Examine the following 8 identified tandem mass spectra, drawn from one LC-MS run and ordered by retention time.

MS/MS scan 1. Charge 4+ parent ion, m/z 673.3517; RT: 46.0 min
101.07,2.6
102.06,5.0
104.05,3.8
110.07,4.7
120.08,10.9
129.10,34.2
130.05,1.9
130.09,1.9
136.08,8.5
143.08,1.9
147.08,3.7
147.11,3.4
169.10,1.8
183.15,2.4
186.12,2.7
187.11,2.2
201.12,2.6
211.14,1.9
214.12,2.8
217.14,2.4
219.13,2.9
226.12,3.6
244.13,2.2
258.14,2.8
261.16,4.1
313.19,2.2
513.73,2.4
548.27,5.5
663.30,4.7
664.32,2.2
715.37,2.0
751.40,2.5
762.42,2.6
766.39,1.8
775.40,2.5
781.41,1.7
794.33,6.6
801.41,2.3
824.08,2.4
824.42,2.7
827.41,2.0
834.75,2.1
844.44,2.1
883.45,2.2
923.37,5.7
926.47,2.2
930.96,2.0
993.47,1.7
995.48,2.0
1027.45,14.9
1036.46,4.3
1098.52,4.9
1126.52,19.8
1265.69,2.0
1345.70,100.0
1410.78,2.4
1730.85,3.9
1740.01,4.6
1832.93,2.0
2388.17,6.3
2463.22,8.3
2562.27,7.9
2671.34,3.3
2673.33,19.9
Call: KVNVVEQEKIDKLMIEMDGTENK
Confidence: 0.90
Bond coverage: 10 of 22
Measured neutral mass: 2689.378 Da
Fragment annotation:
m/z 129.10: y1-H2O
m/z 2463.22: y21
m/z 2562.27: y22
m/z 794.33: y7
m/z 923.37: y8
m/z 548.27: y5
m/z 102.06: immonium E
m/z 663.30: y6
m/z 1036.46: y9
m/z 261.16: y2
m/z 104.05: immonium M
m/z 147.11: y1
m/z 101.07: immonium Q
m/z 1410.78: b12
m/z 244.13: y2-NH3
m/z 1265.69: b11-NH3
m/z 211.14: b2-NH3
m/z 130.09: y1-NH3

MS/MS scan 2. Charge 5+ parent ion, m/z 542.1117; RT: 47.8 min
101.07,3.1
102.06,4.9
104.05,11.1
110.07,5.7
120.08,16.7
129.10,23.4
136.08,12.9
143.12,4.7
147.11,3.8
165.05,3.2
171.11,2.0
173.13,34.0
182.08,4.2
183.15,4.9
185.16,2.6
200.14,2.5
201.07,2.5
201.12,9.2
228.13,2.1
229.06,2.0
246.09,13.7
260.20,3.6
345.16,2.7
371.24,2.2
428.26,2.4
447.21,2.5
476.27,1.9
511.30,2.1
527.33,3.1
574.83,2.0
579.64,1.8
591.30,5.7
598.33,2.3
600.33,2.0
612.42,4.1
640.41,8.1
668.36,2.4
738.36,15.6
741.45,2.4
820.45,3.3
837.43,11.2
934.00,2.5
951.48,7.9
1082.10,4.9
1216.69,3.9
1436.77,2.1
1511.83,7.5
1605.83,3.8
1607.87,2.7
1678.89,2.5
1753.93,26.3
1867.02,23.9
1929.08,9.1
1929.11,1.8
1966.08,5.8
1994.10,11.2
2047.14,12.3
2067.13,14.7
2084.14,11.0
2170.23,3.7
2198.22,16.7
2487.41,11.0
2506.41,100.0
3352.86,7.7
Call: SIARVLTVINQTQKENLRKFYKG
Confidence: 0.90
Bond coverage: 9 of 22
Measured neutral mass: 2705.522 Da
Fragment annotation:
m/z 2506.41: y21
m/z 173.13: a2
m/z 1753.93: y14
m/z 1867.02: y15
m/z 120.08: immonium F
m/z 2067.13: y17
m/z 136.08: immonium Y
m/z 201.12: b2
m/z 640.41: b6
m/z 1511.83: y12
m/z 1966.08: y16
m/z 102.06: immonium E
m/z 1082.10: y18-NH3++
m/z 612.42: a6
m/z 820.45: y13++
m/z 101.07: immonium Q
m/z 527.33: b5
m/z 200.14: internal-IN-CO
m/z 934.00: y15++
m/z 428.26: b4
m/z 228.13: internal-IN

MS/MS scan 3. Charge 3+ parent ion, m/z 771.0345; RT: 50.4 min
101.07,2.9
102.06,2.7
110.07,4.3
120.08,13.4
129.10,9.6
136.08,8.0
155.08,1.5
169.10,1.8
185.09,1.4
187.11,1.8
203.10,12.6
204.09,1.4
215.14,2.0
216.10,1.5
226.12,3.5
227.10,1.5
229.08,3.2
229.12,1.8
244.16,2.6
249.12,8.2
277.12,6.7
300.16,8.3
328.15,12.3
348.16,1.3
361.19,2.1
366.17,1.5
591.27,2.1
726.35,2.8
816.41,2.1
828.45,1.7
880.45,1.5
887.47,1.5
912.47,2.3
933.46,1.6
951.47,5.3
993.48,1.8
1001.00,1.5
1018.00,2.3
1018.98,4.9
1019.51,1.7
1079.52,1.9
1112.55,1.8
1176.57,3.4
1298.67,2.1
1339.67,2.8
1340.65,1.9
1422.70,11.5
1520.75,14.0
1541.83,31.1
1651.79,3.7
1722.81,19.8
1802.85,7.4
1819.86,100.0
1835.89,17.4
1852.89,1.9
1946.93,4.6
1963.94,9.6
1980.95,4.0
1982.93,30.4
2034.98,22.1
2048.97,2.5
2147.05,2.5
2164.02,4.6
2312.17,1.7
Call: FEAQLSDVRADIERQNQEY
Confidence: 0.90
Bond coverage: 8 of 18
Measured neutral mass: 2310.082 Da
Fragment annotation:
m/z 2034.98: y17
m/z 1722.81: y14
m/z 1835.89: y15
m/z 1520.75: y12
m/z 120.08: immonium F
m/z 1963.94: y16
m/z 300.16: internal-ADI
m/z 249.12: a2
m/z 136.08: immonium Y
m/z 277.12: b2
m/z 2164.02: y18
m/z 1946.93: y16-NH3
m/z 101.07: immonium Q
m/z 102.06: immonium E
m/z 1018.00: y17++
m/z 1079.52: y8
m/z 1001.00: b17++
m/z 348.16: b3

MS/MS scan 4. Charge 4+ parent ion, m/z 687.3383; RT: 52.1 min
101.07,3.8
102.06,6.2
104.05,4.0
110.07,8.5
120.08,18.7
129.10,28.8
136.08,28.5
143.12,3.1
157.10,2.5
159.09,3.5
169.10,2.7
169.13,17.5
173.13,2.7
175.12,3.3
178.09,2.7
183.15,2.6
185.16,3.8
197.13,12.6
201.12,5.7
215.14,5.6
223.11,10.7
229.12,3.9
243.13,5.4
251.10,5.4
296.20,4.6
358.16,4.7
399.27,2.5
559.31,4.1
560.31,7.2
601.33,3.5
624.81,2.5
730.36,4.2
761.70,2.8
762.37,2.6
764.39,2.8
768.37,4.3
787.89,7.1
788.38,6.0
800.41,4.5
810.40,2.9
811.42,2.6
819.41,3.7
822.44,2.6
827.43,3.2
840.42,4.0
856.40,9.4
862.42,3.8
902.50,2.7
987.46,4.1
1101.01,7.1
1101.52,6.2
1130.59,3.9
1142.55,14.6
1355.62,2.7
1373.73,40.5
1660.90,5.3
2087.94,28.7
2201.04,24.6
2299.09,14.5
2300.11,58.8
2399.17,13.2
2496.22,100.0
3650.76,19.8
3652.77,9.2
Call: YSPVVIDNFHNAIRGEDSMPESLR
Confidence: 0.90
Bond coverage: 10 of 23
Measured neutral mass: 2745.324 Da
Fragment annotation:
m/z 2496.22: y22
m/z 2300.11: y20
m/z 2087.94: y18
m/z 136.08: immonium Y
m/z 2201.04: y19
m/z 120.08: immonium F
m/z 169.13: internal-PV-CO
m/z 2399.17: y21
m/z 197.13: internal-PV
m/z 223.11: a2
m/z 856.40: y15++
m/z 110.07: immonium H
m/z 1101.01: y19++
m/z 787.89: y14++
m/z 102.06: immonium E
m/z 201.12: internal-SL
m/z 251.10: b2
m/z 296.20: internal-PVV
m/z 800.41: y21+++
m/z 104.05: immonium M
m/z 229.12: internal-ID
m/z 819.41: y7
m/z 601.33: y5
m/z 175.12: y1
m/z 173.13: internal-SL-CO
m/z 624.81: y22++++

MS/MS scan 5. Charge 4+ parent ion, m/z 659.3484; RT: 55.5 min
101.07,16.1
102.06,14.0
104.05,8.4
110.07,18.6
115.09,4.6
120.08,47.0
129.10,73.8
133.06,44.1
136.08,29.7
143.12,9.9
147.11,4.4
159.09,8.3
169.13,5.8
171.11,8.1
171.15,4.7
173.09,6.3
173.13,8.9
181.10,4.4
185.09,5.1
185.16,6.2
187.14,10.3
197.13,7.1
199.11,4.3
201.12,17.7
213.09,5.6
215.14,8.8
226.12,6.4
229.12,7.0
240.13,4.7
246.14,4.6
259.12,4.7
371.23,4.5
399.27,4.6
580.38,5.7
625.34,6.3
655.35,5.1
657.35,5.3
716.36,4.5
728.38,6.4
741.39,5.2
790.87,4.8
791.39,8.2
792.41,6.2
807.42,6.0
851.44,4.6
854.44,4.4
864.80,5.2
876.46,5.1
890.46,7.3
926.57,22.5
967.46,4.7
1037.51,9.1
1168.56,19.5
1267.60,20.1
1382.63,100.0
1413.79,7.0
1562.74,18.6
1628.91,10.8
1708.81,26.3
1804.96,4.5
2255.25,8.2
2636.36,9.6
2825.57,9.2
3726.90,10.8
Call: KRNPEPWEMVDPTQPQKLITIN
Confidence: 0.90
Bond coverage: 9 of 21
Measured neutral mass: 2633.364 Da
Fragment annotation:
m/z 1382.63: b11
m/z 133.06: y1
m/z 1708.81: b14
m/z 926.57: y8
m/z 1168.56: b9
m/z 1562.74: b13-H2O
m/z 101.07: immonium Q
m/z 102.06: immonium E
m/z 1037.51: b8
m/z 104.05: immonium M
m/z 159.09: immonium W
m/z 890.46: b7-H2O
m/z 229.12: y2-NH3
m/z 625.34: b5
m/z 580.38: internal-PQKLI
m/z 790.87: b13++
m/z 967.46: b16++
m/z 246.14: y2

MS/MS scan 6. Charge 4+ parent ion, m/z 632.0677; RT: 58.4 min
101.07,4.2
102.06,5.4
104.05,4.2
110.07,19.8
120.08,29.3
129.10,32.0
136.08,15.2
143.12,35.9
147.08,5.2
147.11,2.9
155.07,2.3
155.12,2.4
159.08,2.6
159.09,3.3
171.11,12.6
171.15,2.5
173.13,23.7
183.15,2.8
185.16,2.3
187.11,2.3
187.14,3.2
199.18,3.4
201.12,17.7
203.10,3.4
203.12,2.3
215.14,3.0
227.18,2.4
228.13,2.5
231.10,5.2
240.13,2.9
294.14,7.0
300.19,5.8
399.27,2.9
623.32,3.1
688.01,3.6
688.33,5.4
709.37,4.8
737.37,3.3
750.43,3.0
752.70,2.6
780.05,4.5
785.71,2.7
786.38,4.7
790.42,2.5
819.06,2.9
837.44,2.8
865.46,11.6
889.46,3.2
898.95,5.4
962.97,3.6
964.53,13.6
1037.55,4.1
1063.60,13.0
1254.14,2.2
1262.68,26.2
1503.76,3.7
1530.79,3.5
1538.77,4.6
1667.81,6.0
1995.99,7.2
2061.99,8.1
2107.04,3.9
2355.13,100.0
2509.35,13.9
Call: AVTEETVKEFMTPRQLSFHFQ
Confidence: 0.90
Bond coverage: 6 of 20
Measured neutral mass: 2524.242 Da
Fragment annotation:
m/z 2355.13: y19
m/z 143.12: a2
m/z 120.08: immonium F
m/z 173.13: internal-VT-CO
m/z 110.07: immonium H
m/z 201.12: internal-VT
m/z 171.11: b2
m/z 1995.99: y16
m/z 294.14: y2
m/z 1667.81: y13
m/z 102.06: immonium E
m/z 147.08: y1
m/z 231.10: internal-TE
m/z 1538.77: y12
m/z 104.05: immonium M
m/z 101.07: immonium Q
m/z 2107.04: y17-H2O
m/z 203.10: internal-TE-CO
m/z 785.71: y19+++

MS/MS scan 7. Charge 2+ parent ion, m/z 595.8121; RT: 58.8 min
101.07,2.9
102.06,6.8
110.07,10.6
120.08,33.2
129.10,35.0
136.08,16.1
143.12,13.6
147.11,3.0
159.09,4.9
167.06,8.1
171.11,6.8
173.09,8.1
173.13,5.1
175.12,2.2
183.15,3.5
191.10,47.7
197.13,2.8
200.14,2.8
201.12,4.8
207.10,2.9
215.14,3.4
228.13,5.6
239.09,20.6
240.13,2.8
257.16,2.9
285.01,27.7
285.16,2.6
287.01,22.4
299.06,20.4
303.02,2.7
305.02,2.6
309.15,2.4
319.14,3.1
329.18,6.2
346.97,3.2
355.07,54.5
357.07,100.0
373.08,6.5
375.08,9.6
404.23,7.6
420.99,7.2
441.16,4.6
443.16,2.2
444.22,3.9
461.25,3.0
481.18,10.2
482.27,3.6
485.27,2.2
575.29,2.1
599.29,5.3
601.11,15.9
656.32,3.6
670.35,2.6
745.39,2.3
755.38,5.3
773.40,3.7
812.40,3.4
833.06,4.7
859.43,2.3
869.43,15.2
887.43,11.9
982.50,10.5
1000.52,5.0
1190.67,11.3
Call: GLGGFGGAGVGGITA
Confidence: 0.90
Bond coverage: 6 of 14
Measured neutral mass: 1189.610 Da
Fragment annotation:
m/z 191.10: y2
m/z 120.08: immonium F
m/z 869.43: b12-H2O
m/z 143.12: a2
m/z 887.43: b12
m/z 982.50: b13-H2O
m/z 173.09: y2-H2O
m/z 171.11: b2
m/z 329.18: internal-GGIT
m/z 228.13: b3
m/z 755.38: b10-H2O
m/z 599.29: b8-H2O
m/z 1000.52: b13
m/z 773.40: b10
m/z 656.32: b9-H2O
m/z 812.40: b11-H2O
m/z 319.14: internal-GGFG
m/z 257.16: a4
m/z 200.14: a3
m/z 285.16: b4
m/z 745.39: a10

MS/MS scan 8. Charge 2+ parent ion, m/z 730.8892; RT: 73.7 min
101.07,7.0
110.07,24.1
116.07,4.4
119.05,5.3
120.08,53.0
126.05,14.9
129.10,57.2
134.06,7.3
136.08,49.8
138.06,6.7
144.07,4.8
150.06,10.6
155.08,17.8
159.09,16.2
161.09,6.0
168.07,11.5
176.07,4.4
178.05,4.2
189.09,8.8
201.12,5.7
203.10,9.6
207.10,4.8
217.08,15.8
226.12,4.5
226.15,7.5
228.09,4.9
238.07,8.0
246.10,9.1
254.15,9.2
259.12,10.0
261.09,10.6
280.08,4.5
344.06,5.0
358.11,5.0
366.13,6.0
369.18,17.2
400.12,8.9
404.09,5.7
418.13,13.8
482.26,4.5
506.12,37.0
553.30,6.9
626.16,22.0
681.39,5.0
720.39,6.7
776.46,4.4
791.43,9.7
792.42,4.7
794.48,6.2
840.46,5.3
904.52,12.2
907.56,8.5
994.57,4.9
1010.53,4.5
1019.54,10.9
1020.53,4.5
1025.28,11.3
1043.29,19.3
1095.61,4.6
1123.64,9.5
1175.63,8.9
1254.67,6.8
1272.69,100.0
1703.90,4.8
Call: STPGVDLAKILSEM
Confidence: 0.99
Bond coverage: 8 of 13
Measured neutral mass: 1459.764 Da
Fragment annotation:
m/z 1272.69: y12
m/z 369.18: internal-PGVD
m/z 904.52: y8
m/z 1019.54: y9
m/z 150.06: y1
m/z 261.09: y2-H2O
m/z 791.43: y7
m/z 254.15: internal-PGV
m/z 1175.63: y11
m/z 189.09: b2
m/z 553.30: internal-PGVDLA
m/z 1254.67: y12-H2O
m/z 720.39: y6
m/z 161.09: a2
m/z 366.13: y3
m/z 482.26: internal-PGVDL

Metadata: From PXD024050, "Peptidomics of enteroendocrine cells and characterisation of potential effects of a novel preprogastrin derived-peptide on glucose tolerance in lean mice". Taxon: Mus musculus. The peptides were measured without protease digestion. Run on Q Exactive.